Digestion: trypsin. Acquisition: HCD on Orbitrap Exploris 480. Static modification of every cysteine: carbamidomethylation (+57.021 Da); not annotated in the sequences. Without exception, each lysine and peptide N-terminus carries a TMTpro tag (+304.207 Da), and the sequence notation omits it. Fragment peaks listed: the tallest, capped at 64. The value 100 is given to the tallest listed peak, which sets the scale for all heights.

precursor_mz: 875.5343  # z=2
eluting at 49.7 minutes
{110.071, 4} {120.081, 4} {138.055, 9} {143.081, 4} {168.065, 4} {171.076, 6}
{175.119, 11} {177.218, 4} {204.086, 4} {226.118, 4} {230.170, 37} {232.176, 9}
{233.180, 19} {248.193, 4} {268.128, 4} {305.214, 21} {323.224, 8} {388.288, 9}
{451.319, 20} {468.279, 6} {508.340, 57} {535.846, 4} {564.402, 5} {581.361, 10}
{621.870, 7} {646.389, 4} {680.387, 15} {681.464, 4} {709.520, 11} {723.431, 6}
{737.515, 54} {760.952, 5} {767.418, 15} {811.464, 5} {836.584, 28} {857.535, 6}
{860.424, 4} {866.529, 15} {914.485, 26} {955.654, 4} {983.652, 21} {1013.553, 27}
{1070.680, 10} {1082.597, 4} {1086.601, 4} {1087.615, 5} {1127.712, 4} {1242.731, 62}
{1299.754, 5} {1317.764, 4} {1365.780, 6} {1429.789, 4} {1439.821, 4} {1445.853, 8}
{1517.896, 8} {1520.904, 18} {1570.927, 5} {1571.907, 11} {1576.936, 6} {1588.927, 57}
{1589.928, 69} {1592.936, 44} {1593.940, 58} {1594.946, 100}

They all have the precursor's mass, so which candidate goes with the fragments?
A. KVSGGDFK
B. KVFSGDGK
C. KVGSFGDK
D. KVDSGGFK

Candidate B, KVFSGDGK. How many b and y ions does each candidate match? 6 for A, 15 for B, 7 for C and 6 for D.

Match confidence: 99%
What each peak is: 451.319 y1 +K, 508.340 y2 +G, 680.387 y4 +GD, 767.418 y5 +S, 914.485 y6 +F, 1013.553 y7 +V, 737.515 b1 +K, 836.584 b2 +V, 983.652 b3 +F, 1070.680 b4 +S, 535.846 b4++, 1127.712 b5 +G, 1242.731 b6 +D, 621.870 b6++, 1299.754 b7 +G, 709.520 a1, 955.654 a3, 866.529 parent-H2O++, 120.081 imm F, 305.214 intact tag